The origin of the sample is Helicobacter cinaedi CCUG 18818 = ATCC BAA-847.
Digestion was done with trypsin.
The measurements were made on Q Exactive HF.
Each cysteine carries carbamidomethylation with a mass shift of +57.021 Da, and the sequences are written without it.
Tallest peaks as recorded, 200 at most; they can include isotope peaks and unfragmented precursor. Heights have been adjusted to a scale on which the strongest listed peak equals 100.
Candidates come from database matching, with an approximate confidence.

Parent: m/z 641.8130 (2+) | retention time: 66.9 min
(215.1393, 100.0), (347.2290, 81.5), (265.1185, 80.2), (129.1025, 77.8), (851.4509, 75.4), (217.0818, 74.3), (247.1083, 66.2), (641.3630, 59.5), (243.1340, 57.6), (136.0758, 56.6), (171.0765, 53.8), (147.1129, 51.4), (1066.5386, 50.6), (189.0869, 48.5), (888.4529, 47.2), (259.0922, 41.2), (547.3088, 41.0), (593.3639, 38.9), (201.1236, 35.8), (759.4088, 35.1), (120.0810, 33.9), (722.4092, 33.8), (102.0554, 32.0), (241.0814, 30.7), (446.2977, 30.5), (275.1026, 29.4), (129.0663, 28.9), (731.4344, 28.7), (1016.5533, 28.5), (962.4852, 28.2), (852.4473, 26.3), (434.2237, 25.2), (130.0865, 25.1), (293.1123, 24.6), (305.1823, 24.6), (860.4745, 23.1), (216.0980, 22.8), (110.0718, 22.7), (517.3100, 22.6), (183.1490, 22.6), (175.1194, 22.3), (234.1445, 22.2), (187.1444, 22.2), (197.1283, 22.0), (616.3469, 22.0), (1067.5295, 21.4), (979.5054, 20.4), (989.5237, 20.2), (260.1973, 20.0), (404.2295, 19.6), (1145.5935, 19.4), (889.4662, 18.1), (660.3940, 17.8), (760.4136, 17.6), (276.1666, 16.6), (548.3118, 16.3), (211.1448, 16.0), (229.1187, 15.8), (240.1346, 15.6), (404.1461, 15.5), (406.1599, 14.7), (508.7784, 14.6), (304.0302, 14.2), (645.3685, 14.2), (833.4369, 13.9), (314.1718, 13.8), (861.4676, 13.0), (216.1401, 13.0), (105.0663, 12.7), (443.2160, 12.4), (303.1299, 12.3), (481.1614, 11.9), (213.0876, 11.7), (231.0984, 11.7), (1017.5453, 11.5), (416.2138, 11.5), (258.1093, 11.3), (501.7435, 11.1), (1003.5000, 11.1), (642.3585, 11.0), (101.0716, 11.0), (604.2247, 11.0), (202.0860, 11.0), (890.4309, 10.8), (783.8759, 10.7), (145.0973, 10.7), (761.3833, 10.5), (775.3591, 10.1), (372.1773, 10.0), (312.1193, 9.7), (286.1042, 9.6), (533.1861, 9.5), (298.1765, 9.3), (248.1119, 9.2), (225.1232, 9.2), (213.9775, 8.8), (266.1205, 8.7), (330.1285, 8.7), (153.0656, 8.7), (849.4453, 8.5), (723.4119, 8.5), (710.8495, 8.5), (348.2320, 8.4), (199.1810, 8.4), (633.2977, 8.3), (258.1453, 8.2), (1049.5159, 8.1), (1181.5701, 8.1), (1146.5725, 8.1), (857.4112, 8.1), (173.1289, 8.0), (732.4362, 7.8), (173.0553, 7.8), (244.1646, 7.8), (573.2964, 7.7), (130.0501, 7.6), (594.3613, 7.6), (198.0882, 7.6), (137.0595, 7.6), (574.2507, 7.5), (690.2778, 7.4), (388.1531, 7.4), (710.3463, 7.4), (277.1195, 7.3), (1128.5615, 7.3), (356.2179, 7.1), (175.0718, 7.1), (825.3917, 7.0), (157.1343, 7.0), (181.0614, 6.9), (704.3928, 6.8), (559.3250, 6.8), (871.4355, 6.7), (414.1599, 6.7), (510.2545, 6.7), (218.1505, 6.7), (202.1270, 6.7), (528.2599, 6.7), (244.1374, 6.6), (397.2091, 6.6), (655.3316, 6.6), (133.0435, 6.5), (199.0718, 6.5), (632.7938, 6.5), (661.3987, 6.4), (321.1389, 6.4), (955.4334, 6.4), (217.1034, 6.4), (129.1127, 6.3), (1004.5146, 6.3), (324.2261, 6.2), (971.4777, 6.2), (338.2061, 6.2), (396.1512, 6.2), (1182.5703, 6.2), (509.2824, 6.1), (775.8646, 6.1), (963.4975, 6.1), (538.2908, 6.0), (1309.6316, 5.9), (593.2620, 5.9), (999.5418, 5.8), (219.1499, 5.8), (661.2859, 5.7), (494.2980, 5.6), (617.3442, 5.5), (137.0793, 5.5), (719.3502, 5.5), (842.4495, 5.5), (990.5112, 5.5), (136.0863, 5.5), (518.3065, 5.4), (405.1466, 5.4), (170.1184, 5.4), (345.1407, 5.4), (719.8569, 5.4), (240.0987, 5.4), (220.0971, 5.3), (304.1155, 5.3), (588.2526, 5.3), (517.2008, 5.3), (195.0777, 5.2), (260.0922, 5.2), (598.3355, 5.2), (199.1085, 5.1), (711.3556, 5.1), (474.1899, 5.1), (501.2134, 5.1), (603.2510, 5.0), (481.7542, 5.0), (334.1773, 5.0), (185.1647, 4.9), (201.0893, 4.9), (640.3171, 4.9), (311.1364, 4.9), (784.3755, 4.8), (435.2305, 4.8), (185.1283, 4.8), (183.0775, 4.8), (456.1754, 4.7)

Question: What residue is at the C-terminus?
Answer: The residue is lysine (K).

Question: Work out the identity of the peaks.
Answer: y1 +K at 147.1129 | y2 +L at 260.1973 | y3 +S at 347.2290 | y4 +V at 446.2977 | y5 +F at 593.3639 | y6 +E at 722.4092 | y7 +E at 851.4509 | y8 +Q at 979.5054 | y9 +S at 1066.5386 | y10 +D at 1181.5701 | b2 +TD at 217.0818 | b3 +S at 304.1155 | y1-H2O at 129.1025 | y1-NH3 at 130.0865 | y6-H2O at 704.3928 | y7-H2O at 833.4369 | y8-NH3 at 962.4852 | y9-NH3 at 1049.5159 | b2-H2O at 199.0718 | b3-H2O at 286.1042 | b4-H2O at 414.1599 | a2 at 189.0869 | precursor-NH3++ at 633.2977 | int(FVS) at 334.1773 | int(SQE) at 345.1407 | int(EEF-H2O) at 388.1531 | int(EEF) at 406.1599 | immonium Q at 101.0716 | immonium E at 102.0554 | immonium F at 120.0810 | y3 isotope at 348.2320 | y6 isotope at 723.4119 | y7 isotope at 852.4473 | y10 isotope at 1182.5703

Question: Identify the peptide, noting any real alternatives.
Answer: TDSQEEFVSLK
Estimated confidence: 99%
Not ruled out: none in contention
Probable co-eluting peptide: EIIEEYEKENQLQTR (3+, m/z 641.32): y1 at 175.1194 | b2 at 243.1340 | y2 at 276.1666 | b3 at 356.2179 | y4 at 517.3100 | y5 at 645.3685 | y6 at 759.4088 | y7 at 888.4529 | y8 at 1016.5533 | y9 at 1145.5935